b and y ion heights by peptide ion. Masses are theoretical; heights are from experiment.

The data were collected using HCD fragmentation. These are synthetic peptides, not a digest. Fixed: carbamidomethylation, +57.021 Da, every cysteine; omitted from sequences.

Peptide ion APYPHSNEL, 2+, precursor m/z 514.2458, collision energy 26
132.102	14	y1
169.097	28	b2
261.145	2	y2
332.160	11	b3
375.187	2	y3
384.177	4	b7++
430.201	6	y7++
448.698	40	b8++
462.219	3	y4
478.727	100	y8++
566.272	8	b5
599.278	12	y5
653.304	3	b6
696.331	47	y6
767.347	6	b7
859.394	38	y7
896.390	23	b8
956.447	12	y8

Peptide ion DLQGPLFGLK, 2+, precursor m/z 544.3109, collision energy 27
147.113	20	y1
229.118	43	b2
317.218	11	y3
337.715	6	y6++
357.177	14	b3
414.198	6	b4
430.255	24	y8++
464.287	16	y4
674.424	24	y6
731.445	100	y7
859.504	44	y8

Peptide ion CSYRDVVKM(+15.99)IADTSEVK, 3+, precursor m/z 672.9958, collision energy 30
147.113	41	y1
246.181	44	y2
505.247	7	y9++
563.304	33	y5
569.295	35	y10++
578.268	28	b9++
634.810	9	b10++
678.330	19	y6
682.261	21	b5
727.842	7	b12++
749.368	58	y7
781.330	33	b6
862.452	50	y8
880.398	100	b7
886.403	32	b15++
1008.493	59	b8
1009.487	49	y9

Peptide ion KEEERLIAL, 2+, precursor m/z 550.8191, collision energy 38
132.102	24	y1
203.139	19	y2
258.145	5	b2
316.223	1	y3
336.669	20	b5++
387.187	3	b3
393.211	13	b6++
449.753	12	b7++
485.272	5	b8++
516.230	3	b4
585.408	15	y5
672.331	12	b5
714.451	33	y6
785.415	11	b6
843.493	70	y7
898.499	8	b7
969.536	5	b8
972.536	100	y8

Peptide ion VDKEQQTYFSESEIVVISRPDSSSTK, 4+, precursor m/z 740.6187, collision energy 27
147.113	5	y1
215.103	8	b2
248.160	2	y2
335.193	2	y3
343.198	2	b3
364.682	3	b6++
415.206	7	b7++
439.222	3	y8++
472.240	4	b4
482.738	21	y9++
496.738	6	b8++
509.257	14	y5
539.280	13	y10++
570.272	4	b9++
588.815	26	y11++
600.299	9	b5
613.788	4	b10++
638.349	54	y12++
656.669	4	y18+++
678.309	2	b11++
694.891	52	y13++
721.336	9	y7
721.825	2	b12++
728.357	10	b6
759.412	29	y14++
779.397	1	b20+++
786.347	2	b13++
802.928	86	y15++
829.405	21	b7
867.449	39	y16++
877.437	2	y8
892.423	2	b15++
910.965	100	y17++
915.791	3	y24+++
954.133	8	y25+++
964.469	10	y9
984.500	73	y18++
992.468	23	b8
1066.031	16	y19++
1077.553	12	y10
1116.555	4	y20++
1139.537	7	b9
1176.622	8	y11
1244.614	1	y22++
1275.690	7	y12
1355.611	2	b11
1571.686	2	b13

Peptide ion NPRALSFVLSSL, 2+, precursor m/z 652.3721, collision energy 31
132.102	24	y1
219.134	35	y2
306.166	17	y3
393.716	17	b7++
443.251	17	b8++
786.426	66	b7
885.494	100	b8
998.578	42	b9
1085.610	22	b10

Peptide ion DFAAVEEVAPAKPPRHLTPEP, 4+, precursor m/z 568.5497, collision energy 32
116.071	100	y1
245.113	2	y2
263.103	58	b2
334.140	41	b3
342.166	17	y3
405.177	22	b4
443.214	3	y4
504.245	7	b5
522.285	3	y9++
586.333	4	y10++
621.851	2	y11++
633.288	5	b6
670.378	28	y12++
705.896	14	y13++
755.430	7	y14++
762.330	3	b7
819.952	9	y15++
861.399	2	b8
884.473	13	y16++
934.007	4	y17++
946.510	2	y8
1043.563	15	y9

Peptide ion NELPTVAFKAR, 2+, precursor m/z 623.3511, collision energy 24
175.119	1	y1
244.093	44	b2
246.156	1	y2
357.177	44	b3
374.251	1	y3
396.740	1	y7++
445.266	29	y8++
454.230	1	b4
501.808	26	y9++
521.319	2	y4
555.277	1	b5
566.330	3	y10++
592.357	7	y5
654.346	2	b6
691.425	2	y6
725.383	1	b7
792.473	3	y7
889.525	100	y8
1002.609	8	y9
1071.583	1	b10

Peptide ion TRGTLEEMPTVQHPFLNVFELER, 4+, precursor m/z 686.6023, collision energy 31
175.119	10	y1
258.156	2	b2
347.182	2	y5++
394.201	7	b7++
416.225	4	b4
417.246	10	y3
529.309	13	b5
546.288	16	y4
609.325	8	y15+++
632.340	7	y10++
658.352	27	b6
693.357	28	y5
700.870	5	y11++
764.899	2	y12++
787.394	100	b7
789.391	9	b14++
792.425	6	y6
814.433	6	y13++
862.925	1	b15++
864.957	10	y14++
906.468	12	y7
913.483	49	y15++
918.435	26	b8
976.488	8	b17++
979.004	2	y16++
1019.552	6	y8
1026.023	3	b18++
1043.525	1	y17++
1166.620	4	y9
1263.673	39	y10
1343.662	2	b12
1400.732	7	y11

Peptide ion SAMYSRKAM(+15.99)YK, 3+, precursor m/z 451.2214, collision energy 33
147.113	50	y1
159.076	42	b2
310.176	17	y2
450.242	14	y7++
528.249	8	y4
531.774	64	y8++
597.294	100	y9++
632.812	29	y10++

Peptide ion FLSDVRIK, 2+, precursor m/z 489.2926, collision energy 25
147.113	2	y1
258.187	1	y4++
260.197	1	y2
261.160	26	b2
348.192	3	b3
359.216	8	y6++
415.758	13	y7++
463.219	2	b4
515.366	20	y4
562.287	1	b5
630.393	7	y5
717.425	100	y6
830.509	9	y7

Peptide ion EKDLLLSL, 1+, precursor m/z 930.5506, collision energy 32
219.134	14	y2
258.145	58	b2
332.218	8	y3
373.172	100	b3
486.256	100	b4
599.340	77	b5
712.424	39	b6
799.456	14	b7

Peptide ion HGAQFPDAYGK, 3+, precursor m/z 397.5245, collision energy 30
147.113	30	y1
195.088	10	b2
204.134	67	y2
266.125	32	b3
319.656	5	b6++
325.661	79	y6++
367.198	68	y3
394.183	91	b4
438.235	62	y4
541.252	99	b5
553.262	100	y5
650.314	61	y6
753.331	7	b7